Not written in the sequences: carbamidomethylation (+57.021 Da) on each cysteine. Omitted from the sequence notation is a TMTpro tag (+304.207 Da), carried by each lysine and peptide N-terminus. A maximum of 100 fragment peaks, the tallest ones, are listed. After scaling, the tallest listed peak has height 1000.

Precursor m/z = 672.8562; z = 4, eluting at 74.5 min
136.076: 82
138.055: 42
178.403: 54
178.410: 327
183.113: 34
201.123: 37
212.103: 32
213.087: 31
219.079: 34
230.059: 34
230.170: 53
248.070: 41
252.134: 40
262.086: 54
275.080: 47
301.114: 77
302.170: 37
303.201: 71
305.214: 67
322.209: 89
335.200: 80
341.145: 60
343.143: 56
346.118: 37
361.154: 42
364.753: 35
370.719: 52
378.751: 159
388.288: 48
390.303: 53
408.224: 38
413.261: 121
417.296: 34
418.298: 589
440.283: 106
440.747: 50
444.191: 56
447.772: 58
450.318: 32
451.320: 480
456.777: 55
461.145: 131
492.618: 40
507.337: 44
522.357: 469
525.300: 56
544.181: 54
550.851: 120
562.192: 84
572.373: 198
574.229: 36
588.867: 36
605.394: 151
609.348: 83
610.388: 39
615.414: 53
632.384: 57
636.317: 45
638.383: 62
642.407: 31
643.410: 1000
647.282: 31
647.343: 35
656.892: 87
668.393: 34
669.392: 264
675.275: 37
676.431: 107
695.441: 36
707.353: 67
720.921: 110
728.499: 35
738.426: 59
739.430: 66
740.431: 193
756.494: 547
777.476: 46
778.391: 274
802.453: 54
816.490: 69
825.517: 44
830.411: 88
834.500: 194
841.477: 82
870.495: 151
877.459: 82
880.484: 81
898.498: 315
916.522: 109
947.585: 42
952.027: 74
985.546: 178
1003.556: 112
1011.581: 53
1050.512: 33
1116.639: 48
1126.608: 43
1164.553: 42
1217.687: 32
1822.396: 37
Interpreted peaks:
451.32 → y1
522.36 → y2
669.39 → y3
335.20 → y3(2+)
740.43 → y4
370.72 → y4(2+)
841.48 → y5
898.50 → y6
1011.58 → y7
1126.61 → y8
418.30 → b1
572.37 → b3
643.41 → b4
756.49 → b5
916.52 → b6
1003.56 → b7
1116.64 → b8
1217.69 → b9
605.39 → y3-64
303.20 → y3-64(2+)
676.43 → y4-64
777.48 → y5-64
834.50 → y6-64
880.48 → y6-18
440.75 → y6-18(2+)
947.59 → y7-64
647.34 → y11-18(2+)
1050.51 → y18-17(2+)
985.55 → b7-18
390.30 → a1
615.41 → a4
728.50 → a5
183.11 → internal-SL-18
201.12 → internal-SL
219.08 → internal-AM[Oxidation]
230.06 → internal-CS-18
248.07 → internal-CS
262.09 → internal-TC
275.08 → internal-CGG
301.11 → internal-GGAD
302.17 → internal-SLT
343.14 → internal-ICS-18
346.12 → internal-CGGA
361.15 → internal-ICS
305.21 → cleaved tag
Shortlist:
* LPGAICSLTCGGADIGTAM[Oxidation]AK | 99%
Elemental formula: C101[13C]14H196N26[15N]4O36S3; Theoretical neutral mass: 2687.3942 Da; Precursor mass error: +0.6 ppm; Bonds covered: 16 of 20; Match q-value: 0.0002; Order not shown by the fragments: P2-G3, C10-A13

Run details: The sample was taken from Homo sapiens. HCT116 NP-40 lysates treated 30 min with 1 mM metabolite or water, heated 48-58 °C, soluble fraction pooled, SP3 trypsin/LysC digestion, TMTpro labelling, basic RP fractionation (12 fractions), nanoLC-MS/MS on Orbitrap Fusion Lumos, HCD MS2. The enzyme used for digestion was trypsin. Note that the data were acquired on Orbitrap Fusion Lumos with HCD fragmentation.